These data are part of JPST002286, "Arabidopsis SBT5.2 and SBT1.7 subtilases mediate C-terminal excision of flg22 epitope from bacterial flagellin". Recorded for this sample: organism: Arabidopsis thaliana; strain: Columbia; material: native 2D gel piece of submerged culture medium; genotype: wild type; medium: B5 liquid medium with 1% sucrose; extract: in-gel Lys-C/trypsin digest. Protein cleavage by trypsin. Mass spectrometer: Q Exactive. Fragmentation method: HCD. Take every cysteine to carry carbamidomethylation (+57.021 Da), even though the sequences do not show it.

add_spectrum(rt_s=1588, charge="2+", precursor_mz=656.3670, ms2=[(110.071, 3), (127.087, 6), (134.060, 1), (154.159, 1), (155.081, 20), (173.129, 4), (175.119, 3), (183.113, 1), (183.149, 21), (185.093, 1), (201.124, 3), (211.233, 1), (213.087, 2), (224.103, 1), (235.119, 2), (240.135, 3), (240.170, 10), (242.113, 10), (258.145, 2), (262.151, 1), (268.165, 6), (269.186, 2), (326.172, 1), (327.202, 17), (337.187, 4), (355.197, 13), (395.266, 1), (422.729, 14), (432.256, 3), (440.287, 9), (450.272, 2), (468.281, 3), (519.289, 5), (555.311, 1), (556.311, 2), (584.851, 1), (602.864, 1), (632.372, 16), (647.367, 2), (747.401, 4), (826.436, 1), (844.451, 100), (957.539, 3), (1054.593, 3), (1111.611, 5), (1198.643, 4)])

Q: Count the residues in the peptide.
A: Length: 13 residues.

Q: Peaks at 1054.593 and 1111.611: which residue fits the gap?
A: The spacing of 57.018 matches glycine (G), whose residue mass is 57.021.

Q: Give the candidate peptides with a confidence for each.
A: ISGPIPDLSGLSR
Confidence: 99%
Competing matches: none

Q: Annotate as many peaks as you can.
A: {"175.119": "y1 +R", "262.151": "y2 +S", "432.256": "y4 +GL", "519.289": "y5 +S", "632.372": "y6 +L", "747.401": "y7 +D", "844.451": "y8 +P", "422.729": "y8 2+", "957.539": "y9 +I", "1054.593": "y10 +P", "1111.611": "y11 +G", "556.311": "y11 2+", "1198.643": "y12 +S", "201.124": "b2 +IS", "258.145": "b3 +G", "355.197": "b4 +P", "468.281": "b5 +I", "826.436": "y8-H2O", "183.113": "b2-H2O", "240.135": "b3-H2O", "337.187": "b4-H2O", "450.272": "b5-H2O", "173.129": "a2", "327.202": "a4", "440.287": "a5", "647.367": "prec-H2O 2+", "127.087": "int(GP-CO)", "155.081": "int(GP)", "185.093": "int(PD-CO)", "213.087": "int(PD)", "224.103": "int(SGP-H2O)", "242.113": "int(SGP)", "268.165": "int(GPI)", "326.172": "int(IPD)"}

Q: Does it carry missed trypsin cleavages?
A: No site was missed.

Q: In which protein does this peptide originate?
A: Receptor-like kinase TMK3 (TMK3, Q9SIT1, Arabidopsis thaliana), residues 101 to 113 (shared; other genes: 3).

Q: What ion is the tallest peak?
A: m/z 844.451 is due to y8, that is, the last 8 residues (PDLSGLSR), charge 1+.